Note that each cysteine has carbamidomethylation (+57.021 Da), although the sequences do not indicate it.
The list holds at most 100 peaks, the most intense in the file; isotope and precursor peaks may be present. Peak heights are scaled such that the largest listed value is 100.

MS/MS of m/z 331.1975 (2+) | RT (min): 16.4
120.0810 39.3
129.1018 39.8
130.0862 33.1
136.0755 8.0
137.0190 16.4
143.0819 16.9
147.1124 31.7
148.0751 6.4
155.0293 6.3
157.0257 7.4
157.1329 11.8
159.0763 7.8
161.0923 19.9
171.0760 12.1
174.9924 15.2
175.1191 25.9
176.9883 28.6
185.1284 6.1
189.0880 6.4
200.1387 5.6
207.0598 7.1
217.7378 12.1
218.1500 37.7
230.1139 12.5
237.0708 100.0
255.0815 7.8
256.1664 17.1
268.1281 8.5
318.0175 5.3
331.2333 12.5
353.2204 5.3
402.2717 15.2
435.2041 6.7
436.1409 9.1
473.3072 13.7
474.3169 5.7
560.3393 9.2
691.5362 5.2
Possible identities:
1. TSAALAK (confidence 0.99)
Modifications: none
Calculated monoisotopic mass: 660.3806 Da
Matched intensity: 40%
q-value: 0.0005
From protein: Acetyl-coenzyme A carboxylase carboxyl transferase subunit beta (accD, B4EZF5)
Protein positions: 182-188
Taxon: Proteus mirabilis
What each peak is:
y1	147.1124
y2	218.1500
y4	402.2717
y5	473.3072
y6	560.3393
b2	189.0880
y1-H2O	129.1018
y1-NH3	130.0862
y2-H2O	200.1387
b2-H2O	171.0760
a2	161.0923
internal SAA	230.1139
internal AAL	256.1664

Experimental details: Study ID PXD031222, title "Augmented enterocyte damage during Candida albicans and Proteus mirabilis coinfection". Species in the dataset: Candida albicans and Proteus mirabilis HI4320. Sample details: strain: HI4320; medium: KBM cell culture medium; treatment: none (unconditioned medium); time: 5 h. The digestion used trypsin. Data were collected on Q Exactive HF.